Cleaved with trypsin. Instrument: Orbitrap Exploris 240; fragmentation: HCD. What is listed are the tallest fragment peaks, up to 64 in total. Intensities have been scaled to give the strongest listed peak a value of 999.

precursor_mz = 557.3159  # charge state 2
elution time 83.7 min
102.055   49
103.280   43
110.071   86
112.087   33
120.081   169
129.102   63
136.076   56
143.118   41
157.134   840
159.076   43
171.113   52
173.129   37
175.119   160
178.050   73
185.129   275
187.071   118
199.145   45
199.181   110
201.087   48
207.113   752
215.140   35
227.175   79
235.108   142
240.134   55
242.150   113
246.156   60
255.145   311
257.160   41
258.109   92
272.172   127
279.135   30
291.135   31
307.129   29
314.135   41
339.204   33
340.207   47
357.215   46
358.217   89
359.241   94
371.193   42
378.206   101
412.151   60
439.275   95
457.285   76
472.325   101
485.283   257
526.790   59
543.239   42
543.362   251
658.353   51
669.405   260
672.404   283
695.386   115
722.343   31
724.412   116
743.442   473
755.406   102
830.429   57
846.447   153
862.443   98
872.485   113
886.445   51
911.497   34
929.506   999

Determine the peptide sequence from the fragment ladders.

The precursor appears at m/z 557.3159 with charge 2+; its neutral mass is 1112.617 Da.

y ions read from the C-terminal end; the starting point is water plus a proton (19.018):
y1 175.119: +156.101 = R
y2 246.156: +71.037 = A
y3 359.241: +113.085 = L/I
y4 472.325: +113.084 = L/I
y5 543.362: +71.037 = A
y6 672.404: +129.042 = E
y7 743.442: +71.038 = A
y8 872.485: +129.043 = E
y9 929.506: +57.021 = G
Spacing between the final y ion and MH+: 184.12 = a mass that would fit A + L/I

From a start of one proton (1.007), the b ions read from the N-terminal end:
b2 185.129: +184.122 = a mass that would fit A + L/I
b3 242.150: +57.021 = G
b4 371.193: +129.043 = E

Putting the steps together: <gap 184.122>GEAEALLAR. This is not a full sequence. L = Leu or Ile.

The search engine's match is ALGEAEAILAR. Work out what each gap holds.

184.122 = AL (calculated 184.121)
Calculated mass 1112.619 Da; observed 1112.617 Da.

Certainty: high, 99%
Peaks accounted for: 929.506 = y9 | 157.134 = a2 | 743.442 = y7 | 672.404 = y6 | 185.129 = b2 | 543.362 = y5 | 175.119 = y1 | 187.071 = internal GE | 872.485 = y8 | 242.150 = b3 | 199.181 = internal IL-CO | 472.325 = y4 | 359.241 = y3 | 258.109 = internal GEA | 227.175 = internal IL | 246.156 = y2 | 171.113 = internal LG | 102.055 = imm E | 201.087 = internal EA | 159.076 = internal GE-CO | 371.193 = b4 | 143.118 = internal LG-CO | 911.497 = y9-H2O | 112.087 = imm R-NH3